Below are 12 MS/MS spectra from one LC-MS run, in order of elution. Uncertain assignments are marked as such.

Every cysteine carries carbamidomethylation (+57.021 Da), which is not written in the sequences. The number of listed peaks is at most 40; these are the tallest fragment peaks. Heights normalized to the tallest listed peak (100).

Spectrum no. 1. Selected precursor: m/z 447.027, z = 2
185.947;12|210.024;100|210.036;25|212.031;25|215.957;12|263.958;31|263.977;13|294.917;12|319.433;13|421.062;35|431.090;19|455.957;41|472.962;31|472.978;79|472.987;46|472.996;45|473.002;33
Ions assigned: -
First choice: unknown

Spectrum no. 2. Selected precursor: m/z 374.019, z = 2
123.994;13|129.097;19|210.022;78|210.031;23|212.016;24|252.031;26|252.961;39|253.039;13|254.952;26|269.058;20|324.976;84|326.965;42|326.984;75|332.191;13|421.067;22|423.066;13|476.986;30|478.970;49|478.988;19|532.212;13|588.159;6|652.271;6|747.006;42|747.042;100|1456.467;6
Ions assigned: -
First choice: no reliable match

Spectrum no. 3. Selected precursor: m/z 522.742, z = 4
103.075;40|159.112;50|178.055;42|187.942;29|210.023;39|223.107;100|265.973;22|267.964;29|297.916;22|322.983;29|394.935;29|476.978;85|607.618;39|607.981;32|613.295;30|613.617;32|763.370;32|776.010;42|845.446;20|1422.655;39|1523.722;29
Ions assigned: -
First choice: unidentified

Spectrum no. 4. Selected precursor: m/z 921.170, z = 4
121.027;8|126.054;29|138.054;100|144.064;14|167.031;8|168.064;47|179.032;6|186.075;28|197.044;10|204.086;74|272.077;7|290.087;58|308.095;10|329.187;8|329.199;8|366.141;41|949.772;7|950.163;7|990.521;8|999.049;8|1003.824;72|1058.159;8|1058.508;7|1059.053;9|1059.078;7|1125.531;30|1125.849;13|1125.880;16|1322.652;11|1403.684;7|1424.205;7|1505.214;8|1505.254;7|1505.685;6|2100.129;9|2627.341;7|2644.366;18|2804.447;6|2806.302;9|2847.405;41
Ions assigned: -
First choice: unknown

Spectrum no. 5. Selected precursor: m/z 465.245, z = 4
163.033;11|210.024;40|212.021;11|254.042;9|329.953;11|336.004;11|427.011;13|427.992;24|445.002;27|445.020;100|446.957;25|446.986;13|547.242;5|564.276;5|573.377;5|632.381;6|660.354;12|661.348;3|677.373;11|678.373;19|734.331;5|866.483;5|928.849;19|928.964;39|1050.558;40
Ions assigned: 866.48 y8, 1050.56 y10 +PS, 564.28 b5, 677.37 b6 +L, 547.24 b5-NH3
First choice: YKGTNLMPSIGYGSNKK
Certainty: 0.70

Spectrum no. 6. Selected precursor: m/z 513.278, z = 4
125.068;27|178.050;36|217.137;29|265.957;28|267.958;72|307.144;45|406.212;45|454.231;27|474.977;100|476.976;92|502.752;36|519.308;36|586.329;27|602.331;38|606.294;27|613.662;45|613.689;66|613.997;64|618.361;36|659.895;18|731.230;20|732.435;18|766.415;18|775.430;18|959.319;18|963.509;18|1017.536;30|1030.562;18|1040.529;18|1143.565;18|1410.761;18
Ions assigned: 307.14 y2 +CK, 406.21 y3 +V, 618.36 y5 +VL, 1410.76 y12, 613.66 y16(3+), 766.42 b14(2+), 1143.57 y10-NH3, 614.00 y16(3+)+i
First choice: NPPFLAHLNKDANVLVCK
Certainty: 0.85
Calculated monoisotopic mass: 2049.0830 Da

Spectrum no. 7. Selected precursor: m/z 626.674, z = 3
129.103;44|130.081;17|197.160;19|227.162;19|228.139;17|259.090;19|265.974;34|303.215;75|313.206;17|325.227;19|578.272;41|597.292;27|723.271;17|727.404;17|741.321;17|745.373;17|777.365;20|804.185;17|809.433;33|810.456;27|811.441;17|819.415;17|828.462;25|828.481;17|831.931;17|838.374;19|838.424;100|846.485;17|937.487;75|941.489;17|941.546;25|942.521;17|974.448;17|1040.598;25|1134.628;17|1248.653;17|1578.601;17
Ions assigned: 303.22 y2 +KR, 578.27 y4 +CD, 838.42 y6 +FI, 937.49 y7 +V, 727.40 b6, 828.46 b7 +T, 941.55 b8 +L, 1040.60 b9 +V, 1248.65 y10-NH3
First choice: KIEEINTLVFICDKR
Certainty: 0.90
Calculated monoisotopic mass: 1877.0081 Da

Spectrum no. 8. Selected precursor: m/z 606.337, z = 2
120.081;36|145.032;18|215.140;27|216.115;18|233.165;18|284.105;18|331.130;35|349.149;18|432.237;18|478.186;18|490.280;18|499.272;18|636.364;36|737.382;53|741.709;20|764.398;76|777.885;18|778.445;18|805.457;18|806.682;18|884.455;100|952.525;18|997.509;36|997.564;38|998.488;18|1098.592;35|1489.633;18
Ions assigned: 737.38 y6, 884.46 y7 +F, 499.27 y8(2+) +L, 1098.59 y9 +T, 215.14 b2 +LT, 120.08 immonium F
First choice: LTLFSNEFIK
Certainty: 0.80

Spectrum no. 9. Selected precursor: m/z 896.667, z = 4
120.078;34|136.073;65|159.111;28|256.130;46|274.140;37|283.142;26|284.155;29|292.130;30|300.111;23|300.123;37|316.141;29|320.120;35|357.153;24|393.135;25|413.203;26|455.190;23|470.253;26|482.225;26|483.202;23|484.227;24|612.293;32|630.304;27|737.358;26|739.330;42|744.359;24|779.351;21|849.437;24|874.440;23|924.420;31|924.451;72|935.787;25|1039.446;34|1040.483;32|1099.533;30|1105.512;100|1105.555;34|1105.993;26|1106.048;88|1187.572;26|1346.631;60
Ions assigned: -
First choice: unknown

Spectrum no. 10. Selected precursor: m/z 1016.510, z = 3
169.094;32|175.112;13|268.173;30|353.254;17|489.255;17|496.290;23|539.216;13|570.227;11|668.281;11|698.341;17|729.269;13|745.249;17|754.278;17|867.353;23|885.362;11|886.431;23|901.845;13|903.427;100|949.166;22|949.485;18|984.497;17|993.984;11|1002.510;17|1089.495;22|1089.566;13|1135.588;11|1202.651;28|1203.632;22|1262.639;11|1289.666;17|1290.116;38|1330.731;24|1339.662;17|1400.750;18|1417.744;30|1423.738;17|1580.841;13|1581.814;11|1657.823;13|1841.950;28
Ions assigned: 489.26 y3 +WQR, 903.43 y7, 1002.51 y8 +V, 1330.73 y11 +KLS, 1417.74 y12 +S, 984.50 y8-H2O, 993.98 y16-NH3(2+)
First choice: TTPAVLDSDGSYFLYSKLSVPTSEWQR
Certainty: 0.60

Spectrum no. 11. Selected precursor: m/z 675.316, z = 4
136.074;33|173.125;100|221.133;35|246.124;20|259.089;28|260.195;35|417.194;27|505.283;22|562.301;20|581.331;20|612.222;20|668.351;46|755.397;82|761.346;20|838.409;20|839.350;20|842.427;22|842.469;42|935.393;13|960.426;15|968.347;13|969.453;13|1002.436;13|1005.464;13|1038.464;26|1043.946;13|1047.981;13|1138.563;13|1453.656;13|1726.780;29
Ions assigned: 260.20 y2 +IK, 581.33 y5 +SYA, 668.35 y6 +S, 755.40 y7 +S, 842.43 y8 +S, 1453.66 y13, 969.45 y17(2+), 417.19 b4, 761.35 b7 +CLA, 960.43 y17-H2O(2+), 173.13 a2, 136.07 immonium Y
First choice: SISECLAEEIIHCANESSSSYAIK
Certainty: 0.90
Calculated monoisotopic mass: 2697.2262 Da

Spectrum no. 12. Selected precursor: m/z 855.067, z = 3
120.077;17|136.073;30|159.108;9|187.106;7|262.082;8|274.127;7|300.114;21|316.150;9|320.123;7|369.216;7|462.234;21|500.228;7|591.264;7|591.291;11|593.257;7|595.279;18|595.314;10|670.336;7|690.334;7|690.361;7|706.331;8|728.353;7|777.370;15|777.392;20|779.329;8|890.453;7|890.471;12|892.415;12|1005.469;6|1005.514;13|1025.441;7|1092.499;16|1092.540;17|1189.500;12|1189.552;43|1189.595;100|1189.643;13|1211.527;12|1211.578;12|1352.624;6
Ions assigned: -
First choice: unidentified

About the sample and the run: Digestion protease: trypsin.